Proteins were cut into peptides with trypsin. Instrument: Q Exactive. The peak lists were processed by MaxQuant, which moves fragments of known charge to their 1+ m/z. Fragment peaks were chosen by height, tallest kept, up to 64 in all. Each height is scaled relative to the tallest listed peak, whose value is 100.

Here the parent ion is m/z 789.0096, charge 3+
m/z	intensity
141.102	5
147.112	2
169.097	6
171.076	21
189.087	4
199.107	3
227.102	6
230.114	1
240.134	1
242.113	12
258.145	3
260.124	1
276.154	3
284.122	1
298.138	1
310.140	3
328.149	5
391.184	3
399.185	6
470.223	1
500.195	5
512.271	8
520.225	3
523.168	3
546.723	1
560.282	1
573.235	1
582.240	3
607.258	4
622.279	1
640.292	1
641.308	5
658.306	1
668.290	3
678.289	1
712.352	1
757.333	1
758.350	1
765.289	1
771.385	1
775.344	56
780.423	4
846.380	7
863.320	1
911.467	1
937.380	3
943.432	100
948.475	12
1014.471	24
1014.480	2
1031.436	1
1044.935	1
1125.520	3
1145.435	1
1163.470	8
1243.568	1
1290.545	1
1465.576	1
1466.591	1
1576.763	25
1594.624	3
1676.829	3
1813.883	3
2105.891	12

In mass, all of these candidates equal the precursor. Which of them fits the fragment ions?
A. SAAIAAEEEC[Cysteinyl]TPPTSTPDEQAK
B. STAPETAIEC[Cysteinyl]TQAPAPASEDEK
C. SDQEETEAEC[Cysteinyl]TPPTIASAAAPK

B, STAPETAIEC[Cysteinyl]TQAPAPASEDEK.

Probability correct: 0.90
Peak identities: 147.112: y(1) | 276.154: y(2) | 391.184: y(3) | 520.225: y(4) | 607.258: y(5) | 678.289: y(6) | 775.344: y(7) | 846.380: y(8) | 943.432: y(9) | 1014.471: y(10) | 1243.568: y(12) | 1465.576: y(13) | 1594.624: y(14) | 2105.891: y(19) | 189.087: b(2) | 260.124: b(3) | 658.306: b(7) | 771.385: b(8) | 258.145: y(2)-H2O | 757.333: y(7)-H2O | 1044.935: y(19)-NH3++ | 171.076: b(2)-H2O | 242.113: b(3)-H2O | 640.292: b(7)-H2O | 141.102: internal AP-CO | 169.097: internal AP | 199.107: internal PE-CO | 227.102: internal PE | 230.114: internal TQ | 240.134: internal APA | 298.138: internal APE | 310.140: internal PET-H2O | 328.149: internal PET | 399.185: internal TAPE | 500.195: internal PASED | 512.271: internal PETAI | 641.308: internal PETAIE | 1466.591: y(13) iso1